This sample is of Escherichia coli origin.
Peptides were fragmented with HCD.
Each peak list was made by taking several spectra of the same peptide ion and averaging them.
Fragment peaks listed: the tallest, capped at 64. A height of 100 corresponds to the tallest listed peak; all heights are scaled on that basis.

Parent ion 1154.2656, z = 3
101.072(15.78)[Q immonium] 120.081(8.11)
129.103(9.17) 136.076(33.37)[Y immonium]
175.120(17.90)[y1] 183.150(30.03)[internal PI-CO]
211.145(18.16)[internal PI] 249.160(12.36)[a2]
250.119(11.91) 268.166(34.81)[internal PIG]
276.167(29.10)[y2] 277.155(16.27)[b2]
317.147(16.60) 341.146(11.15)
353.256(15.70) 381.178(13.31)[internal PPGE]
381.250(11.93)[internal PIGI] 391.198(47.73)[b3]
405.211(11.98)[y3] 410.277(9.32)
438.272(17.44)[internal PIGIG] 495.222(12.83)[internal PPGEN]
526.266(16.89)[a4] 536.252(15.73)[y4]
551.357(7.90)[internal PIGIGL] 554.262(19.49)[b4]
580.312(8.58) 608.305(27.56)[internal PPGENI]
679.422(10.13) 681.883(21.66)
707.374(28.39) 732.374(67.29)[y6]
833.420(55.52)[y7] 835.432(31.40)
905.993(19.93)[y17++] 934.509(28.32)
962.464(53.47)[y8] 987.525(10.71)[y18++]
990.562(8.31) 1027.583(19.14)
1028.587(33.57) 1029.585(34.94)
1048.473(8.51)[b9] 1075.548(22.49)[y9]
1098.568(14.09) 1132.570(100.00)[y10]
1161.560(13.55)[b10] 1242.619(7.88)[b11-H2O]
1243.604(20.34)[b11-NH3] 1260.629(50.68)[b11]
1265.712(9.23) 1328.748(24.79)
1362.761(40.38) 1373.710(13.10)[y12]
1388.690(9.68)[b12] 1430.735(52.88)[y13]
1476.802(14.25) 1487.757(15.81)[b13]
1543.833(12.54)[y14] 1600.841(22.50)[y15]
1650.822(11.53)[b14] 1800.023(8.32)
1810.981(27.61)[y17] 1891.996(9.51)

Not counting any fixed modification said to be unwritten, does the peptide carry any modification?
No modifications to list.

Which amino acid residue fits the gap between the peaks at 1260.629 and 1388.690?
The spacing comes out at 128.061. That corresponds to glutamine (Q), residue mass 128.059.

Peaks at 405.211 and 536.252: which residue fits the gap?
The distance between the peaks is 131.041, which fits the residue mass of methionine (M), 131.040.

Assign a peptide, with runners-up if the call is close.
#1 LYNYPPGENIVQVYPIGIGLQGLETPVMETR 99%

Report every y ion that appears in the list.
y1, y2, y3, y4, y6, y7, y8, y9, y10, y12, y13, y14, y15, y17 and y18.

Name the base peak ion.
m/z 1132.570 is due to y10, that is, the last 10 residues (GLETPVMETR), charge 1+.

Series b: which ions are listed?
b2, b3, b4, b9, b10, b11, b12, b13 and b14.